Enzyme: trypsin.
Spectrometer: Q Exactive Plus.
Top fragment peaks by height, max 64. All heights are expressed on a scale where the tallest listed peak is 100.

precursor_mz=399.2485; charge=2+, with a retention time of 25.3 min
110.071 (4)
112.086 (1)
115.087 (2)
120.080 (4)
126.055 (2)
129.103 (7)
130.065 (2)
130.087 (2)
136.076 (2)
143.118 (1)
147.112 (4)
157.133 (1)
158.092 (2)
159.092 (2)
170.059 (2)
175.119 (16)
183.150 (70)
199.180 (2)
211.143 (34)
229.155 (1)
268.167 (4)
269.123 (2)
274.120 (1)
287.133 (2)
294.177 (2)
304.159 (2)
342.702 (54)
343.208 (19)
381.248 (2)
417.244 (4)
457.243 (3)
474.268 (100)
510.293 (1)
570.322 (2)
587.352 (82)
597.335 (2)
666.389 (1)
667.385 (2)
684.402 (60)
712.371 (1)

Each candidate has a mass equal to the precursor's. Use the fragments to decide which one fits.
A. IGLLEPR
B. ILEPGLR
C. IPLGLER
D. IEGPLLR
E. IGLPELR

Answer: C
Tally of matched b and y ions: 3 for A, 4 for B, 10 for C, 4 for D and 6 for E.

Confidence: 0.99
Annotation: [(112.09, "immonium R-NH3"), (158.09, "y1-NH3"), (175.12, "y1"), (183.15, "a2"), (211.14, "b2"), (268.17, "internal PLG"), (287.13, "y2-NH3"), (294.18, "y5++"), (304.16, "y2"), (342.70, "y6++"), (381.25, "b4"), (417.24, "y3"), (457.24, "y4-NH3"), (474.27, "y4"), (510.29, "internal PLGLE"), (570.32, "y5-NH3"), (587.35, "y5"), (666.39, "y6-H2O"), (667.39, "y6-NH3"), (684.40, "y6")]